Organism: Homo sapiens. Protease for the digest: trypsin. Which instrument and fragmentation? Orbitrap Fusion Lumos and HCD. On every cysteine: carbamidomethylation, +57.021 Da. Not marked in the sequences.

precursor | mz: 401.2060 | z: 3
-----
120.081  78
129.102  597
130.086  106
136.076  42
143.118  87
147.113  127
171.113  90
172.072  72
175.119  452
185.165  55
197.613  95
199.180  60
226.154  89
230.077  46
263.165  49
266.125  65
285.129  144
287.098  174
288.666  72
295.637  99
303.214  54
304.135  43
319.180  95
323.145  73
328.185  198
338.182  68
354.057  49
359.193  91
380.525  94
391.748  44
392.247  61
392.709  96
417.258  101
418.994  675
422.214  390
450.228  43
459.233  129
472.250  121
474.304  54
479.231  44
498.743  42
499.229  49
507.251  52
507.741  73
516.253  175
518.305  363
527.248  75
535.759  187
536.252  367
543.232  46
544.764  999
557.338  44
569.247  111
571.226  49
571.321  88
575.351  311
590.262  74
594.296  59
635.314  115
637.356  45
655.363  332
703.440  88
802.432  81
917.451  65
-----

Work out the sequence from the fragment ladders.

The 3+ precursor at m/z 401.2060 corresponds to a neutral mass of 1200.596 Da.

The y series goes from the C-terminus, and its starting value is water plus a proton (19.018):
y1 175.119: +156.101 = R
y2 303.214: +128.095 = K
y3 417.258: +114.044 = N
y4 518.305: +101.047 = T
y5 655.363: +137.058 = H
y6 802.432: +147.069 = F
y7 917.451: +115.019 = D
MH+ minus the last y ion: 284.15 = a mass that would fit Q + R

So far the sequence reads [284.15]DFHTNKR, with masses in place of the unread parts.

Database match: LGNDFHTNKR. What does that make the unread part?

284.15: LGN, 284.148 by calculation
Calculated mass 1200.600 Da; observed 1200.596 Da.

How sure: 99%
Marked peaks: {"y1": 175.119, "y2": 303.214, "y3": 417.258, "y4": 518.305, "y5": 655.363, "y5++": 328.185, "y6": 802.432, "y7": 917.451, "y7++": 459.233, "y8++": 516.253, "y9++": 544.764, "b2": 171.113, "y5-H2O": 637.356, "y5-H2O++": 319.180, "y7-H2O++": 450.228, "y8-H2O++": 507.251, "y8-NH3++": 507.741, "y9-H2O++": 535.759, "y9-NH3++": 536.252, "a2": 143.118, "GN internal": 172.072, "ND internal": 230.077, "GND internal": 287.098, "imm F": 120.081}